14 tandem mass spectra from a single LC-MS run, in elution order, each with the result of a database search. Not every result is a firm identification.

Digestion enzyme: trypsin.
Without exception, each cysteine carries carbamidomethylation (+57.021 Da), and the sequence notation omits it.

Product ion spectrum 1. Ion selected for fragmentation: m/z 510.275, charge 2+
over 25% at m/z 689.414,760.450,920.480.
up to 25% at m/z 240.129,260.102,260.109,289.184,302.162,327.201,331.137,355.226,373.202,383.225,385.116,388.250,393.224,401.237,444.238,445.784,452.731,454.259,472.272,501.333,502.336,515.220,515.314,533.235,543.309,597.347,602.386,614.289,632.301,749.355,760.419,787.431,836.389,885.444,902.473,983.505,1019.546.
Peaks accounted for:
b2: 260.109
y3: 289.184
b3: 331.137
y4: 388.250
internal-STLV: 401.237
y5: 501.333
y6: 602.386
b6-H2O: 614.289
b6: 632.301
y7: 689.414
y8: 760.450
y9-H2O: 902.473
y9: 920.480
precursor: 1019.546
Likeliest peptide: VCASTLVAAK
How sure: 0.99

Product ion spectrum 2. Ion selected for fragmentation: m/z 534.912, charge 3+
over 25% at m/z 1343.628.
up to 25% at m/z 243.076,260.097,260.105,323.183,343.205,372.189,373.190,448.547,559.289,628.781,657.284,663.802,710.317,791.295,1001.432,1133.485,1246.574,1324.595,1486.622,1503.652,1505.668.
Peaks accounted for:
b2: 260.105
y3: 343.205
y6++: 372.189
y12+++: 448.547
y12-NH3++: 663.802
y10: 1133.485
y11: 1246.574
y12: 1343.628
y13-NH3: 1486.622
y13: 1503.652
Likeliest peptide: VCPLSMGDREDPAR
How sure: 0.90

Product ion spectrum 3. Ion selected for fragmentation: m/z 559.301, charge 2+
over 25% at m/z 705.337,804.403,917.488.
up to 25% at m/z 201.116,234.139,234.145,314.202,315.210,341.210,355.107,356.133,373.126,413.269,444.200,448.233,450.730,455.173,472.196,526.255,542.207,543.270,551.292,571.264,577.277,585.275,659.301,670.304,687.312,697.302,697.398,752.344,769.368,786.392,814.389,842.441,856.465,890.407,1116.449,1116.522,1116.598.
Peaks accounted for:
y2: 234.145
b3: 314.202
b4: 413.269
y4: 448.233
y8-NH3++: 450.730
internal-VQED: 472.196
y5: 577.277
y6-H2O: 687.312
y6: 705.337
y7-H2O: 786.392
y7: 804.403
y8: 917.488
Likeliest peptide: SLIVQEDVSK
How sure: 0.99

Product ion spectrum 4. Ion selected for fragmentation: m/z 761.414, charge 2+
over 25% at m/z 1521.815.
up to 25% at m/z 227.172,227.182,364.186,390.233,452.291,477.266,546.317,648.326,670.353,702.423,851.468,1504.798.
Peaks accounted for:
b2: 227.172
b3: 390.233
y5: 546.317
y11++: 648.326
precursor: 1521.815
Likeliest peptide: LIYLSDDRNITAK
How sure: 0.90

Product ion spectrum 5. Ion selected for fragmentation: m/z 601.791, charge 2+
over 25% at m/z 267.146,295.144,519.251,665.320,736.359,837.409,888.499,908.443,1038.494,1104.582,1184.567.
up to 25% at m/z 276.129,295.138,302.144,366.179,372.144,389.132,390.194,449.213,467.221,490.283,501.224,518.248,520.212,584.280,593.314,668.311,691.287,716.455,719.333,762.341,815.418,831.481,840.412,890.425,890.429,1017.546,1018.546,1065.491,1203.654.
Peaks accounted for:
a2: 267.146
b2: 295.144
b3: 366.179
y3: 390.194
b4-H2O: 449.213
b4: 467.221
y4-NH3: 501.224
y4: 518.248
y9-H2O++: 519.251
y5: 665.320
y6-NH3: 719.333
y6: 736.359
y7: 837.409
y8-H2O: 890.429
y8: 908.443
y9-NH3: 1038.494
Likeliest peptide: FFATAFQNEK
How sure: 0.99
Likely interfering peptide: VSEGDIITIEK, charge 2, m/z 602.32; its peaks: y4 490.283, y6 716.455, y7 831.481, y8 888.499, y9 1017.546

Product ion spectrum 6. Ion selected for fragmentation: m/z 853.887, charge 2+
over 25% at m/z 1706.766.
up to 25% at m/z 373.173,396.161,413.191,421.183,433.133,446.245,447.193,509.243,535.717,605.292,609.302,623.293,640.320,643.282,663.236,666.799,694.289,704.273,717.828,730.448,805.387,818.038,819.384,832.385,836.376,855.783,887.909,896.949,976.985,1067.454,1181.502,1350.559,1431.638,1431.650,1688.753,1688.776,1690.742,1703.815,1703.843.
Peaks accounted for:
b3-NH3: 396.161
b3: 413.191
y4: 421.183
b4-NH3: 509.243
b5-NH3: 623.293
b5: 640.320
y6: 694.289
y9: 1067.454
y10: 1181.502
y12: 1431.650
precursor: 1706.766
Likeliest peptide: QFHINPEFCIGCGK
How sure: 0.90

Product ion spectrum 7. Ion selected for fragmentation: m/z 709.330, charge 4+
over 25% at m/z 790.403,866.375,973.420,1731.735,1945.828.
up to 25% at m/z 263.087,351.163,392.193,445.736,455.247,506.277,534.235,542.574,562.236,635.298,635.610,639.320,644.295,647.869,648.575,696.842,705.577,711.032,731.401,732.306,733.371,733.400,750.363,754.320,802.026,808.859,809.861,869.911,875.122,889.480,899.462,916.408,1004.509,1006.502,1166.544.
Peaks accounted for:
b8-NH3++: 392.193
y6: 733.400
y7: 790.403
b15++: 808.859
b16++: 866.375
y8: 889.480
b18++: 973.420
y9: 1004.509
b10-H2O: 1006.502
b16: 1731.735
b18: 1945.828
Likeliest peptide: GTLKPDSTHSNEFDSDVDVGDLQMVK
How sure: 0.60

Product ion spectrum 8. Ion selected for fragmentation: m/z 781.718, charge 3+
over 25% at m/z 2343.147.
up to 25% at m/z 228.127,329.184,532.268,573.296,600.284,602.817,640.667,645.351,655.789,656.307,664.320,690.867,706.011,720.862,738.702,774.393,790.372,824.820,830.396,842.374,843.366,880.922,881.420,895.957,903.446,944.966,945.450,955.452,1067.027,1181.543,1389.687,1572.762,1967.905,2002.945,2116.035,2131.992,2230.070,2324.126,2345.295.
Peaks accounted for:
y3-H2O: 329.184
y5: 532.268
b11++: 600.284
y6: 645.351
b13++: 664.320
y20+++: 706.011
b14++: 720.862
y7: 774.393
y16++: 830.396
y17++: 880.922
y17++ isotope: 881.420
y8: 903.446
y18++: 944.966
y15: 1572.762
y19: 2002.945
y20: 2116.035
y21: 2230.070
precursor: 2343.147
Likeliest peptide: INLNQTSYHGAGAIEEIANEAK
How sure: 0.99

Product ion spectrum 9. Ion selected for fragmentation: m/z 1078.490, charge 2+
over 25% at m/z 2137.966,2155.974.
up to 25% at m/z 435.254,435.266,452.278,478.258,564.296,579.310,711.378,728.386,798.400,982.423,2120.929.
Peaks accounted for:
b4-NH3: 435.254
b4: 452.278
y4: 478.258
b5-NH3: 564.296
y5: 579.310
b6: 728.386
b7-NH3: 798.400
y9: 982.423
Likeliest peptide: QPLLEFSGACAGCGETPYAK
How sure: 0.90

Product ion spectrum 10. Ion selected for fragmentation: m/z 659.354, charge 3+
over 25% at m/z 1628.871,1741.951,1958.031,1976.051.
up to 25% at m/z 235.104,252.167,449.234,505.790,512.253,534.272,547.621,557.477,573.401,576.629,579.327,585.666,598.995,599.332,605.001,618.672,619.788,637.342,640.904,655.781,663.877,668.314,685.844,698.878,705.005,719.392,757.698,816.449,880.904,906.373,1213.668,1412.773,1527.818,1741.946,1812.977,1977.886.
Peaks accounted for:
b2: 235.104
b4: 449.234
y5: 573.401
y18+++: 605.001
y13++: 663.877
y14-NH3++: 698.878
y12: 1213.668
y15: 1527.818
y16: 1628.871
y17: 1741.951
y18: 1812.977
precursor: 1976.051
Likeliest peptide: YALTNSLGFGGHNASLLIK
How sure: 0.90

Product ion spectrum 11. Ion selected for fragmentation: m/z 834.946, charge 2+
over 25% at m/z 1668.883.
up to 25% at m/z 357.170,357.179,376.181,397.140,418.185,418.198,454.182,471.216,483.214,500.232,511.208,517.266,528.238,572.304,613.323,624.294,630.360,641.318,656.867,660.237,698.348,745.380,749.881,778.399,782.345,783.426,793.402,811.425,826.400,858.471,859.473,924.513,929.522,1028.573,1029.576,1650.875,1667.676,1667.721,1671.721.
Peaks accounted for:
b4: 357.179
y3: 418.198
b5: 471.216
b6-NH3: 511.208
y4: 517.266
b6: 528.238
y5-NH3: 613.323
b7-NH3: 624.294
y5: 630.360
b7: 641.318
y12++: 656.867
b8: 698.348
y6: 745.380
y15++: 778.399
b9: 811.425
y7: 858.471
b10: 924.513
y9: 1028.573
precursor: 1668.883
Likeliest peptide: LGGENGIGIIDIVENR
How sure: 0.99

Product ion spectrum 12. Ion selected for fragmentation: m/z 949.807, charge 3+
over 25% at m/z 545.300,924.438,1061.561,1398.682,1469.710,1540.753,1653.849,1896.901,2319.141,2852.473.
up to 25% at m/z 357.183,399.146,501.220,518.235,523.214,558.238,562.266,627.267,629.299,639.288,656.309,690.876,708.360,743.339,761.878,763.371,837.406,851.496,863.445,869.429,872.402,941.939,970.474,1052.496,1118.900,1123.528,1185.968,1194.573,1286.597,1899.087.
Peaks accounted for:
y9-NH3++: 518.235
y5: 545.300
y10++: 562.266
b7-H2O: 627.267
y6: 708.360
y7: 837.406
b9: 872.402
y8: 924.438
y9: 1052.496
y10: 1123.528
y11: 1194.573
b14: 1398.682
b15: 1469.710
b16: 1540.753
b17: 1653.849
Likeliest peptide: NVAASDSVQENVALAALAAQSEYAQAQK
How sure: 0.90

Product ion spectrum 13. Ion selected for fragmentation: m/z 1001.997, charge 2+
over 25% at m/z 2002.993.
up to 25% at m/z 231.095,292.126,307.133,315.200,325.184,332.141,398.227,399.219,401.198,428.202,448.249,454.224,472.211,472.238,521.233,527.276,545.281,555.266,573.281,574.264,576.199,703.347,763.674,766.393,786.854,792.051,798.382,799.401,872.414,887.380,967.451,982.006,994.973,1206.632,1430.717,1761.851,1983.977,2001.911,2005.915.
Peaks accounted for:
b4-H2O: 325.184
internal-TET: 332.141
b5-H2O: 454.224
b5: 472.238
y4: 521.233
b6: 573.281
y13++: 766.393
y15-H2O++: 872.414
y12: 1430.717
y15: 1761.851
precursor: 2002.993
Likeliest peptide: AGITETPQTLEDLLDVCK
How sure: 0.60

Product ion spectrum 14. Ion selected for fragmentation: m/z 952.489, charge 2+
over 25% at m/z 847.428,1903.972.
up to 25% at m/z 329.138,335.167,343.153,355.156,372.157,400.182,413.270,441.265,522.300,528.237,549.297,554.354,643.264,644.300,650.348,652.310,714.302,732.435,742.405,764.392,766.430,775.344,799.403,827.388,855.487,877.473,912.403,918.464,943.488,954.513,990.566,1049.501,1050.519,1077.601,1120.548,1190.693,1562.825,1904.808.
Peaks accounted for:
y3: 335.167
b4: 343.153
b5: 400.182
b7: 528.237
y5: 549.297
b8: 643.264
y6: 650.348
b9: 714.302
y7: 764.392
b10: 827.388
y8: 877.473
precursor-H2O++: 943.488
y9: 990.566
y10: 1077.601
y11: 1190.693
precursor: 1903.972
Likeliest peptide: AAEAGGADALSLINTLTGMK
How sure: 0.99